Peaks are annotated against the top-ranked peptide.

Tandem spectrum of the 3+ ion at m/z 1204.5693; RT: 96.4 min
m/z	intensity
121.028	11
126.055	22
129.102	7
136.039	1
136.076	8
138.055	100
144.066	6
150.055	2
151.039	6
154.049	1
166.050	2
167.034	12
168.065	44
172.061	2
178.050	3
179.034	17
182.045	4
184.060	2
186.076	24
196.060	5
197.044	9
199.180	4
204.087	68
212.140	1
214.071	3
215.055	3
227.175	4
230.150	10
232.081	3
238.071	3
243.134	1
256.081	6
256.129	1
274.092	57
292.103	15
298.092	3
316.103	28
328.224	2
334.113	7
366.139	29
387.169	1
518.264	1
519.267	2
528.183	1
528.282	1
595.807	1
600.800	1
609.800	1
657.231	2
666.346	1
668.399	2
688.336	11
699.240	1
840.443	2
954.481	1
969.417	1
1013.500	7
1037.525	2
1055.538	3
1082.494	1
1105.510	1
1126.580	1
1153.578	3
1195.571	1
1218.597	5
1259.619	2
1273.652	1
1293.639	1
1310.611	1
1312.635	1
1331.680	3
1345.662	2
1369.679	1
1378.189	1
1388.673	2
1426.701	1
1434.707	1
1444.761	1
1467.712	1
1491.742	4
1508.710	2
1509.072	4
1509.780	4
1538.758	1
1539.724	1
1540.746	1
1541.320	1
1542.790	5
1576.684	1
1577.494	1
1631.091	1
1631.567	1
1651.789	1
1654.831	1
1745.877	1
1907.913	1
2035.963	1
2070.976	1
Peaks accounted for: y7 at 688.34 | y10 +PID at 1013.50 | y11 +L at 1126.58 | y12 +F at 1273.65 | y13 +D at 1388.67 | y20++ at 1153.58 | y22++ +PD at 1259.62 | y28++ at 1539.72 | b3-H2O at 256.13 | Imm-Y at 136.08
Sequence: TATM(+15.99)LC(+57.02)AASGNPDPEITWYKDFLPIDPSASNGR (90%)
Intensity explained: 6% | Bonds covered: 8 of 32 | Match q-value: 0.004 | Neutral mass: 3610.686 Da

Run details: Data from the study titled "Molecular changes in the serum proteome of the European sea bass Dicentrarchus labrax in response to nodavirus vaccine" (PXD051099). The sample derives from Dicentrarchus labrax. Proteolysis was carried out with trypsin. What were the spectra measured on? Orbitrap Exploris 480.